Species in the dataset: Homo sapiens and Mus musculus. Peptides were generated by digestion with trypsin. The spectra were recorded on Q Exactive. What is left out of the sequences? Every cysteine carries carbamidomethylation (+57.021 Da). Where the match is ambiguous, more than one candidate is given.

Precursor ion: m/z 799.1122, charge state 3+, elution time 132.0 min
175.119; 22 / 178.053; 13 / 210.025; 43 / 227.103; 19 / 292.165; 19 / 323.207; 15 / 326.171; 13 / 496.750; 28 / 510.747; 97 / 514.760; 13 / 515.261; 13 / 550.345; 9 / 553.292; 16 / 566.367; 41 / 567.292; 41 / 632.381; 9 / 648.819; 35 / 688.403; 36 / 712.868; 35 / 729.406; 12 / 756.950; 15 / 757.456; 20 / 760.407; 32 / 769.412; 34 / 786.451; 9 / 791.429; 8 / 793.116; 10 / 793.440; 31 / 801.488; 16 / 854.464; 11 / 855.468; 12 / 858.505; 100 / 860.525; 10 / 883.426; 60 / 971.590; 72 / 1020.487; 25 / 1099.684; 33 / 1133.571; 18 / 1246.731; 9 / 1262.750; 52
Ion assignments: 175.119: y1, 688.403: y6, 801.488: y7, 858.505: y8, 971.590: y9, 1099.684: y10, 550.345: y10 2+, 1262.750: y11, 756.950: y13 2+, 883.426: b8, 1020.487: b9, 510.747: b9 2+, 1133.571: b10, 567.292: b10 2+, 648.819: b11 2+, 712.868: b12 2+, 769.412: b13 2+, 854.464: b15 2+, 760.407: b13-H2O 2+, 793.440: parent-NH3 3+, 292.165: internal YK, 757.456: y13 2+ M+1
Top candidate: SPARDQLDHIYKIGIGELITR (90%)
Molecular formula: C106H175N31O32; Precursor error: +5.4 ppm; Residues whose order the peaks leave open: S1-D8, G16-T20